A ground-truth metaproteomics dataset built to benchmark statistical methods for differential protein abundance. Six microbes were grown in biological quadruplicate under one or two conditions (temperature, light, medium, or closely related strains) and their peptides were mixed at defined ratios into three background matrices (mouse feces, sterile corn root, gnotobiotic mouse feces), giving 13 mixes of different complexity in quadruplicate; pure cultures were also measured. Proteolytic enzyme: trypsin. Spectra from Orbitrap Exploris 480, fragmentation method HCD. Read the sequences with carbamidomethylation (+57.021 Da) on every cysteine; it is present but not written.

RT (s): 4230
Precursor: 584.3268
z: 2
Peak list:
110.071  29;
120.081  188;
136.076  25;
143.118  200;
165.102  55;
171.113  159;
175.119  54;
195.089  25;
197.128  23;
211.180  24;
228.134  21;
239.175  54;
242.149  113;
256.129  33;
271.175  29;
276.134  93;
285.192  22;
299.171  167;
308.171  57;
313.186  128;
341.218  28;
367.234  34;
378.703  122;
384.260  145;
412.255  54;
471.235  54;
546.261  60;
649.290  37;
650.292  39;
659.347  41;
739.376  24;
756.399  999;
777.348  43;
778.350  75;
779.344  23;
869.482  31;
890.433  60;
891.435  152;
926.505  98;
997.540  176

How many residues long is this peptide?
Residue count: 12.

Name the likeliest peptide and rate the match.
AVAGLPLGNAER
Conf.: 0.99

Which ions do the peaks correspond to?
143.118 = a2; 171.113 = b2; 175.119 = y1; 228.134 = VAG internal; 242.149 = b3; 271.175 = a4; 299.171 = b4; 341.218 = VAGL internal; 378.703 = y7^2; 384.260 = a5; 412.255 = b5; 471.235 = y4-H2O; 546.261 = y5; 659.347 = y6; 739.376 = y7-NH3; 756.399 = y7; 869.482 = y8; 926.505 = y9; 997.540 = y10

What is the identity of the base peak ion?
Peak m/z 756.399 -> y7: the last 7 residues (PLGNAER), charge 1+.